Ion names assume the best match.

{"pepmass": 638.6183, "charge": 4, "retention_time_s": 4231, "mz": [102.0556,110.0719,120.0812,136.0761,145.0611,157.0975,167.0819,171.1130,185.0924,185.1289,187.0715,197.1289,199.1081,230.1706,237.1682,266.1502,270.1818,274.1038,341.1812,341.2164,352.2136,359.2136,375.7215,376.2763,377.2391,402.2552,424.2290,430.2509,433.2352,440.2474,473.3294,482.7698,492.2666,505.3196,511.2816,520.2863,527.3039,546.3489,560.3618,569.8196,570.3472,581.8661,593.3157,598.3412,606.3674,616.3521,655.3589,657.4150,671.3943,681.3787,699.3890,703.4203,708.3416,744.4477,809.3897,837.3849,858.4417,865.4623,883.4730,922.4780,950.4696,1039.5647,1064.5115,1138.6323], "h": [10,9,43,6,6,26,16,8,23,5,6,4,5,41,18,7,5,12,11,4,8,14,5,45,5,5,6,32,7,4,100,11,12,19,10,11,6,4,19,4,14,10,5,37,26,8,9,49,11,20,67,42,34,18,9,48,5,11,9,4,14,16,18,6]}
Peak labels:
| m/z | ion |
|---|---|
| 473.3294 | y2 |
| 699.3890 | b5 |
| 657.4150 | y4 |
| 376.2763 | y1 |
| 230.1706 | tag ion |
| 598.3412 | b4 |
| 430.2509 | b2 |
| 157.0975 | VG internal |
| 185.0924 | PS internal |
| 681.3787 | b5-H2O |
| 560.3618 | y3 |
| 744.4477 | y5 |
| 237.1682 | y2^2 |
| 1039.5647 | b9 |
| 167.0819 | PS-H2O internal |
| 570.3472 | a4 |
| 359.2136 | b1 |
| 274.1038 | SGE internal |
| 865.4623 | b7-H2O |
| 341.1812 | APAT internal |
| 671.3943 | a5 |
| 102.0556 | immonium E |
| 883.4730 | b7 |
| 171.1130 | AV internal |
| 145.0611 | SG internal |
| 187.0715 | GE internal |
| 1138.6323 | b10 |
| 527.3039 | b3 |
| 270.1818 | GVI internal |
| 402.2552 | a2 |
| 185.1289 | IA internal |
| 199.1081 | TP internal |
| 341.2164 | GVIA internal |
Top candidate: [+229.1629]-EAPATPSVGVIAVSGEISPSPK[+229.1629] [almost certain]
Modifications: a TMT 6/10/11-plex tag on the N-terminus and a TMT 6/10/11-plex tag on K22
Chemical formula: C108[13C]8H193N25[15N]2O36
Theoretical neutral mass: 2550.4311 Da
Mass error: +5.1 ppm
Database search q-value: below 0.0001
Protein: Nascent polypeptide-associated complex subunit alpha, muscle-specific form (Naca, P70670)
Organism: Mus musculus
Neutral mass: 2550.444 Da
Residues the ladder does not order: P6-S7, V8-G9, I11-I17
Probably mixed in: [+229.1629]-FDTDELNFPTEK[+229.1629] [z=3] - b2 492.2666, y2 505.3196, b3 593.3157, y3 606.3674, y4 703.4203, b4 708.3416, b5 837.3849, b6 950.4696, b7 1064.5115

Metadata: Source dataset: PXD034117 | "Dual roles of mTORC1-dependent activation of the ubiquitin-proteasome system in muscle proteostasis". Sample origin: Mus musculus. Recorded for this sample: material: skeletal muscle. Digestion protease: trypsin. Source instrument: Q Exactive HF.